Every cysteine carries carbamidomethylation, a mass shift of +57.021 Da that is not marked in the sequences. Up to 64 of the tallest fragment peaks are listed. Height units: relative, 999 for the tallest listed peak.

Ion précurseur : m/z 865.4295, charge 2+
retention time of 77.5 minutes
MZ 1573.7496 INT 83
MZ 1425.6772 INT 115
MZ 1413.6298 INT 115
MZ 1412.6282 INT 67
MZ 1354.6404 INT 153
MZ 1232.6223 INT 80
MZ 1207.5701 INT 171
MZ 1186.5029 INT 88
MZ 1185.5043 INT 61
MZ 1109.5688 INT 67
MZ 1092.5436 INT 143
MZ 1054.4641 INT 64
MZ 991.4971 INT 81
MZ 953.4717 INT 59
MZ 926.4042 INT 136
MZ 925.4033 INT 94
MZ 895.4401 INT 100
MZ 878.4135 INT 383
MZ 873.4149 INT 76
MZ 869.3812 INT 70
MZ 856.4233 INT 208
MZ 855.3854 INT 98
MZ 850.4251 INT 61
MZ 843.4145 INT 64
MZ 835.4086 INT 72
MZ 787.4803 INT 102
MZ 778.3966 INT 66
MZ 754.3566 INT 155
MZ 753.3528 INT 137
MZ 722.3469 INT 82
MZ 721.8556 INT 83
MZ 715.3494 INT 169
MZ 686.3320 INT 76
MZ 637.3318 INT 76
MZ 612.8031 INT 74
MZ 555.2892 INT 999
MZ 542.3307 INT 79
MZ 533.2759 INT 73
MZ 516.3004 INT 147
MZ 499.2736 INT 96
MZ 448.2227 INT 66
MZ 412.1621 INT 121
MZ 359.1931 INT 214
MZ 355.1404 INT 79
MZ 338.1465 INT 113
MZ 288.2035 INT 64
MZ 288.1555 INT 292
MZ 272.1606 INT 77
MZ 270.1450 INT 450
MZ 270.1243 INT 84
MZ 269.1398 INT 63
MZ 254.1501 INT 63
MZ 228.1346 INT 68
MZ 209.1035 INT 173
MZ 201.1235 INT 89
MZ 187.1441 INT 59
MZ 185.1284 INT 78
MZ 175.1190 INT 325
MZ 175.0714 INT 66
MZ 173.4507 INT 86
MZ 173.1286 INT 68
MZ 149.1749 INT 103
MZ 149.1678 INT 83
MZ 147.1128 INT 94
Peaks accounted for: y1 +R at 175.12; y4 +GQR at 516.30; y7 +YSE at 895.44; y7++ at 448.22; y9 +TI at 1109.57; y9++ at 555.29; y10++ +D at 612.80; y11++ +F at 686.33; y12++ +A at 721.86; y13++ +L at 778.40; b2 +SS at 175.07; b3 +L at 288.16; b4 +A at 359.19; y4-NH3 at 499.27; y6-NH3 at 715.35; y7-NH3 at 878.41; y8-NH3 at 991.50; y9-NH3 at 1092.54; y10-NH3 at 1207.57; y11-NH3 at 1354.64; y12-NH3 at 1425.68; b3-H2O at 270.15; prec-H2O++ at 856.42; internal SL-CO at 173.13; internal LA at 185.13; internal SL at 201.12; internal SLA-H2O at 254.15; internal SLA at 272.16
Call: SSLAFDTIYSEGQRR
Conf.: near certain, 99%
Modifications: none | Calculated monoisotopic mass: 1728.8431 Da | Precursor mass error: +0.8 ppm | Share of listed intensity explained: 61% | Bond coverage: 8 of 14 | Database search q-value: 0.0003 | Source protein: UvrABC system protein A (uvrA, D5RCJ7) | Taxon: Fusobacterium nucleatum

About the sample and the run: Sample species: Fusobacterium nucleatum subsp. nucleatum ATCC 23726. Sample conditions: strain: ATCC 23726; material: cells; genome: NZ_CP028109.1. Digestion of the proteins employed trypsin. Instrument: Orbitrap Fusion, HCD.